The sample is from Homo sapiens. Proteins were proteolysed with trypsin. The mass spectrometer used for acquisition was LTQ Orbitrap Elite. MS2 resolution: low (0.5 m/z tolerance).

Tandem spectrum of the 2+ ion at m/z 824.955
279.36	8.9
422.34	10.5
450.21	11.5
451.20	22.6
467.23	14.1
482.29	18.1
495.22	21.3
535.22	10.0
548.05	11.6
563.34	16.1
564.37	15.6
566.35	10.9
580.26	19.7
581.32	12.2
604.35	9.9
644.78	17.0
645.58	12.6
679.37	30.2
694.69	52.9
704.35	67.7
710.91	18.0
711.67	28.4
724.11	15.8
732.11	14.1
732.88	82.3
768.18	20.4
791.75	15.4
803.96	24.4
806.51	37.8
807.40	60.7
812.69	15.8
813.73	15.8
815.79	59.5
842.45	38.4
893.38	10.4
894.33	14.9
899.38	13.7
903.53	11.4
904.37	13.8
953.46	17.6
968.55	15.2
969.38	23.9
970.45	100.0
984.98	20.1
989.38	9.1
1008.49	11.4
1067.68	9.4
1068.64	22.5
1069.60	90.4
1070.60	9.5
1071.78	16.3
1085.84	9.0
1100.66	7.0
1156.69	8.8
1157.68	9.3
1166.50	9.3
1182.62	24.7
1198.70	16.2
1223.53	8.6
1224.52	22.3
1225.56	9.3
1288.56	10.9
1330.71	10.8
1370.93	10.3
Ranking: {"LAGPQLVQMFIGDGAK(+4)": 0.99}
Modified residues: a SILAC label on K16
Formula: C74H117[2H]4N19O21S
Calculated mass: 1647.8956 Da
Explained intensity: 49%
Source protein: 26S proteasome regulatory subunit 6A (PSMC3, P17980)
Position in protein: 251-266
Protein's organism: Homo sapiens
Measured neutral mass: 1647.895 Da
Residues whose order the peaks leave open: L1-A2, P4-Q5, M9-I11, G12-K16
Assignments:
* 451.20 = y5
* 842.45 = y8
* 970.45 = y9
* 1069.60 = y10
* 535.22 = y10++
* 1182.62 = y11
* 704.35 = y13++
* 732.88 = y14++
* 467.23 = b5
* 580.26 = b6
* 679.37 = b7
* 807.40 = b8
* 1198.70 = b11
* 953.46 = y9-NH3
* 450.21 = b5-NH3
* 563.34 = b6-NH3
* 815.79 = precursor-H2O++
* 1070.60 = y10 M+1